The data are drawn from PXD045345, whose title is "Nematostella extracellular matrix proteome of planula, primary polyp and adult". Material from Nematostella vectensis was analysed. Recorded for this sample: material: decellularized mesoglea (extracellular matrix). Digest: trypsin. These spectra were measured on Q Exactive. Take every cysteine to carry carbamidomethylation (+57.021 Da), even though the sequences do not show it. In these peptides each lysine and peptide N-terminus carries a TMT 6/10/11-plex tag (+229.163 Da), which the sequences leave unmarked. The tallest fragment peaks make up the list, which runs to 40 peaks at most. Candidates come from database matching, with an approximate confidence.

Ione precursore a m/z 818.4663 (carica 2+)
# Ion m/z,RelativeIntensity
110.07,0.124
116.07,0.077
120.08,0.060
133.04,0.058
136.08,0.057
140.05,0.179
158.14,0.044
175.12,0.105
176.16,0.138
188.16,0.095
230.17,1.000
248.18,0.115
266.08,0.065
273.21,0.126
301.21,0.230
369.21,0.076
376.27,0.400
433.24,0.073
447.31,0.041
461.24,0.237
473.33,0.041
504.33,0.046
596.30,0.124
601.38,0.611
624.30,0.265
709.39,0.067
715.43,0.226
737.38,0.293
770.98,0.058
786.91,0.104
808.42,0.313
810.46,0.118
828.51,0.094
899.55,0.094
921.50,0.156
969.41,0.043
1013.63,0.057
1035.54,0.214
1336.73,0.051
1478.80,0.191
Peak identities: immonium C(cam) at 133.04, immonium Y at 136.08, tag ion at 230.17, a1 at 273.21, b1 at 301.21, y1 at 376.27, a2 at 433.24, b2 at 461.24, y2 at 504.33, a3 at 596.30, y3 at 601.38, b3 at 624.30, a4 at 709.39, y4 at 715.43, b4 at 737.38, b5 at 808.42, y5 at 828.51, y6 at 899.55, b6 at 921.50, b7 at 1035.54
Rank 1: ACYLALNPQK
Confidence in the match: 0.99
Mods: only the fixed ones | Theoretical neutral mass: 1634.9220 Da | Cleavages seen: 9 of 9 | Source protein: Beta-centractin (NEMVEDRAFT_v1g159077, A7RID7) | Taxon: Nematostella vectensis | Observed mass: 1634.918 Da